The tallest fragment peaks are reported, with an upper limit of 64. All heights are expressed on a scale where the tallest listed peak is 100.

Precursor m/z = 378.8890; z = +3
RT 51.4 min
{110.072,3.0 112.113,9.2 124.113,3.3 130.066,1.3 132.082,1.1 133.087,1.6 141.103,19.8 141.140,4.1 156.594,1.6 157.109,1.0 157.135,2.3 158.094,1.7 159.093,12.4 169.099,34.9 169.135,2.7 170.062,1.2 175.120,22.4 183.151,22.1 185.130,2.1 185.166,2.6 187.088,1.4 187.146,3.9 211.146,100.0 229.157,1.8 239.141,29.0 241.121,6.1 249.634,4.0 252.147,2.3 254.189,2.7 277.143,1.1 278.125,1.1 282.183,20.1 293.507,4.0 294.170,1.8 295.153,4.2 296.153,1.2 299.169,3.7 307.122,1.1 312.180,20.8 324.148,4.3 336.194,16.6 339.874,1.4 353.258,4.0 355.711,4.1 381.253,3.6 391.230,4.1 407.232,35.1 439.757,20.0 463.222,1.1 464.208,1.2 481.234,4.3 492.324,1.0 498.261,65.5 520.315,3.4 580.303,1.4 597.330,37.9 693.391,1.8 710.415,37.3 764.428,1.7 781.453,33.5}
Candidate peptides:
1. [+42.0106]-TLPALVWHR	confident, 99%
Formula: C54H83N15O12; Calculated monoisotopic mass: 1133.6346 Da; Share of listed intensity explained: 92%; Backbone bonds with an ion: 7 of 8; Precursor neutral mass: 1133.645 Da
Assignments: 175.12 = y1 | 312.18 = y2 | 156.59 = y2^2 | 498.26 = y3 | 249.63 = y3^2 | 597.33 = y4 | 299.17 = y4^2 | 710.42 = y5 | 355.71 = y5^2 | 781.45 = y6 | 391.23 = y6^2 | 439.76 = y7^2 | 293.51 = y7^3 | 157.11 = y1-H2O | 158.09 = y1-NH3 | 294.17 = y2-H2O | 295.15 = y2-NH3 | 481.23 = y3-NH3 | 241.12 = y3-NH3^2 | 580.30 = y4-NH3 | 693.39 = y5-NH3 | 764.43 = y6-NH3 | 239.14 = b2-H2O | 336.19 = b3-H2O | 407.23 = b4-H2O | 520.32 = b5-H2O | 229.16 = a2 | 141.10 = int. PA-CO | 157.14 = int. AL-CO | 169.10 = int. PA | 183.15 = int. LP-CO | 185.13 = int. AL | 211.15 = int. LP | 282.18 = int. LPA | 296.15 = int. WH-CO | 324.15 = int. WH | 381.25 = int. PALV | 110.07 = Imm-H | 159.09 = Imm-W

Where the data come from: Sampled organism(s): Homo sapiens. The enzyme used for digestion was trypsin. Spectra were acquired by HCD fragmentation.